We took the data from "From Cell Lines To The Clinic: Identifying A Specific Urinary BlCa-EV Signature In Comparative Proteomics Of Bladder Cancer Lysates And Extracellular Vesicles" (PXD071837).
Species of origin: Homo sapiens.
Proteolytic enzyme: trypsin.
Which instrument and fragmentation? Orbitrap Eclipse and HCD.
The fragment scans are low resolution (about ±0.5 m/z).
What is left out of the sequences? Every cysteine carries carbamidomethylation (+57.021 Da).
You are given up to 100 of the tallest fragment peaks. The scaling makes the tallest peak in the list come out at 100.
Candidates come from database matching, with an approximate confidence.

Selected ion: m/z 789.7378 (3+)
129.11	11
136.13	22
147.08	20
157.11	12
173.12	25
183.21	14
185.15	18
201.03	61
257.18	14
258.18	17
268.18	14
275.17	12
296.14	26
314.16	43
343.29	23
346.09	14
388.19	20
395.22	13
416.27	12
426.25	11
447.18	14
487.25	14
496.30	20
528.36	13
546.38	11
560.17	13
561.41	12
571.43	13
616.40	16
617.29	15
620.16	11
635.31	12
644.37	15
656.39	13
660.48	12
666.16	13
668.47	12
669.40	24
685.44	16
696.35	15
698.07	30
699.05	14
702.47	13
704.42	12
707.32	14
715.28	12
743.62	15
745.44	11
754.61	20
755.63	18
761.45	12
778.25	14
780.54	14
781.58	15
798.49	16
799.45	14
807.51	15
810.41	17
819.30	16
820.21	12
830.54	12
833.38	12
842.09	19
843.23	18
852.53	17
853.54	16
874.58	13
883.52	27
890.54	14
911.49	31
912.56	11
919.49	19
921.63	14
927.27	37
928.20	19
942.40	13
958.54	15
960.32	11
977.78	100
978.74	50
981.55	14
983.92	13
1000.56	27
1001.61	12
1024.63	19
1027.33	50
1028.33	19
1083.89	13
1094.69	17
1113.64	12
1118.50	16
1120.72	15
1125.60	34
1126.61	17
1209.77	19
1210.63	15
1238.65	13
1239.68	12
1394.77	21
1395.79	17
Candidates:
  EAIVTSEELGQ(deam)DLEHVEVLQK (confidence 0.55)
  EAIVTSEELGQDLEHVEVLQK picked at isotope +1 (confidence 0.10)
  none of these (confidence 0.35)
Precursor neutral mass: 2366.192 Da
Peaks accounted for under the best match:
- 977.78: y17++
- 201.03: b2+
- 1027.33: y18++
- 314.16: b3+
- 927.27: y16++
- 698.07: y12++
- 296.14: b3-H2O+
- 173.12: a2+
- 388.19: y3+
- 147.08: y1+
- 496.30: b5-H2O+
- 1209.77: y10+
- 852.53: y7+
- 1094.69: y9+
- 616.40: y5+
- 819.30: y14++
- 1210.63: y10+ isotope
- 981.55: y8+
- 487.25: y4+
- 395.22: b4-H2O+
- 715.28: y6+
- 275.17: y2+